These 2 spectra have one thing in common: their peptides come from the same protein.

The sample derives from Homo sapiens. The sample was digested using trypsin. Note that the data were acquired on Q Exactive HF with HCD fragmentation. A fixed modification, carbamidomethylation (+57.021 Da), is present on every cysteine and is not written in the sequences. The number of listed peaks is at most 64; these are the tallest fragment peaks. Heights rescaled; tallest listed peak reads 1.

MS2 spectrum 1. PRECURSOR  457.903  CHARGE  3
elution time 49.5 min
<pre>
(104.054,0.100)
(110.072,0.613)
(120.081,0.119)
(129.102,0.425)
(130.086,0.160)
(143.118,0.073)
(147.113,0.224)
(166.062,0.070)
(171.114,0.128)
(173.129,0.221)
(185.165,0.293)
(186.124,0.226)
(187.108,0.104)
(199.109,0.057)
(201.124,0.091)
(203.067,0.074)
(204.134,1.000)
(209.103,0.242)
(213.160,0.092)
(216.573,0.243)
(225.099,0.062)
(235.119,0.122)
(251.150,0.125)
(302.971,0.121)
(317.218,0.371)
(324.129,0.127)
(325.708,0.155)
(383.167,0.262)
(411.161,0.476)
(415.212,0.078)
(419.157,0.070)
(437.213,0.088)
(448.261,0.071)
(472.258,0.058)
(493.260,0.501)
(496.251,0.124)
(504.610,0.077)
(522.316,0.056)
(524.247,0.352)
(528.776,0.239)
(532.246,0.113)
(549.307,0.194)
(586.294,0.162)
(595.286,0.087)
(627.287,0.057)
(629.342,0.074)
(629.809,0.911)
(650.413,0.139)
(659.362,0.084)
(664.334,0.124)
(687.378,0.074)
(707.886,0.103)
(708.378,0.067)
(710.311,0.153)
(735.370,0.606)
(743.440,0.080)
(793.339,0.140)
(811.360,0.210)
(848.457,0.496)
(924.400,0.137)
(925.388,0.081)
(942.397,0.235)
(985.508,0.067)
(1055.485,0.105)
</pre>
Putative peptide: ISDAHLADTMIGK
Certainty: 0.99
Could also be: none in contention
Fragment ions: 147.113 is y1+, 204.134 is y2+, 317.218 is y3+, 448.261 is y4+, 549.307 is y5+, 664.334 is y6+, 735.370 is y7+, 848.457 is y8+, 985.508 is y9+, 493.260 is y9++, 528.776 is y10++, 586.294 is y11++, 629.809 is y12++, 201.124 is b2+, 524.247 is b5+, 1055.485 is b10+, 129.102 is y1-H2O+, 130.086 is y1-NH3+, 186.124 is y2-H2O+, 187.108 is y2-NH3+, 173.129 is a2+, 496.251 is a5+, 143.118 is int. IG-CO, 171.114 is int. IG, 203.067 is int. SD, 209.103 is int. AH, 251.150 is int. HL, 324.129 is int. DAH, 411.161 is int. SDAH, 419.157 is int. ADTM, 437.213 is int. DAHL, 104.054 is M immonium, 110.072 is H immonium

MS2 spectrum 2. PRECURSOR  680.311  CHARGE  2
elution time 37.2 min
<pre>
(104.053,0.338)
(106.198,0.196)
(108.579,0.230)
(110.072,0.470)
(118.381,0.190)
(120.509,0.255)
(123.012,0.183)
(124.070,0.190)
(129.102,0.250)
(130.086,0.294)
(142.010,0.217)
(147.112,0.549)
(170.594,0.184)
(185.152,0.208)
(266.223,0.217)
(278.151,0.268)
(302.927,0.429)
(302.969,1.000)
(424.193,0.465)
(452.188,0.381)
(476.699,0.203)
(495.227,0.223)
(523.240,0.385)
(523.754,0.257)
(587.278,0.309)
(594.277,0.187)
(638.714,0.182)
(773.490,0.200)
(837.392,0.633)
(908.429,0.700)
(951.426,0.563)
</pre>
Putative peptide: ADAGHAGVSANMMK
Certainty: 0.99
Could also be: none in contention
Fragment ions: 147.112 is y1+, 278.151 is y2+, 523.240 is y4+, 594.277 is y5+, 908.429 is y9+, 587.278 is y12++, 452.188 is b5+, 837.392 is b10+, 951.426 is b11+, 129.102 is y1-H2O+, 130.086 is y1-NH3+, 424.193 is a5+, 104.053 is M immonium, 110.072 is H immonium

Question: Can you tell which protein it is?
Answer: Spindlin-1 (SPIN1, Q9Y657).

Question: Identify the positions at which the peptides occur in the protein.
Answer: ADAGHAGVSANMMK (15-28), ISDAHLADTMIGK (123-135).

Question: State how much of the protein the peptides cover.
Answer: In residues: 27 of 262, or 10%.